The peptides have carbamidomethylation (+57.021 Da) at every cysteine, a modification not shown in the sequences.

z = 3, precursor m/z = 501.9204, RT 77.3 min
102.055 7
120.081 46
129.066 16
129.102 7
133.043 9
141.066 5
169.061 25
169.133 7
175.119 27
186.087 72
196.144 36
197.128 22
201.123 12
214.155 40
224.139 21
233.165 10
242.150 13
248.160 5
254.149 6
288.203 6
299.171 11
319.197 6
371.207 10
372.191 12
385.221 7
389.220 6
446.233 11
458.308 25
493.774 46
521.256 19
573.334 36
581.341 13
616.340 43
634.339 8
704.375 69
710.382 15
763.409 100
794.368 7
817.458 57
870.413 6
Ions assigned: 248.160 -> y2 +TK, 319.197 -> y3 +A, 521.256 -> y5 +SD, 634.339 -> y6 +L, 794.368 -> y7 +C, 385.221 -> b3 +DLR, 581.341 -> b5 +PV, 710.382 -> b6 +E, 870.413 -> b7 +C, 129.102 -> y1-H2O, 201.123 -> a2, 102.055 -> immonium E, 133.043 -> immonium C(cam)
Peptide: DLRPVECLSDATK
ID confidence: 99%
Other contenders: none close
Mods: only the fixed ones
Formula: C62H106N18O23S
Share of listed intensity explained: 13%
Bonds covered: 7 of 12
Observed mass: 1502.739 Da
Residues whose order the peaks leave open: D1-R3, P4-V5, S9-D10, T12-K13
Apparently also in the isolation window: GQIMDAVIR, 2+, precursor 501.77. Ions: 175.119 -> y1, 186.087 -> b2, 288.203 -> y2, 299.171 -> b3, 458.308 -> y4, 573.334 -> y5, 704.375 -> y6, 817.458 -> y7

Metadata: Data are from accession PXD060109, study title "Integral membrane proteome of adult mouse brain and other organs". The sample was taken from Mus musculus. The sample: genotype: wild type; material: bladder; extract: integral membrane fraction (carbonate-extracted); time: adult. The peptides come from proteins digested with trypsin.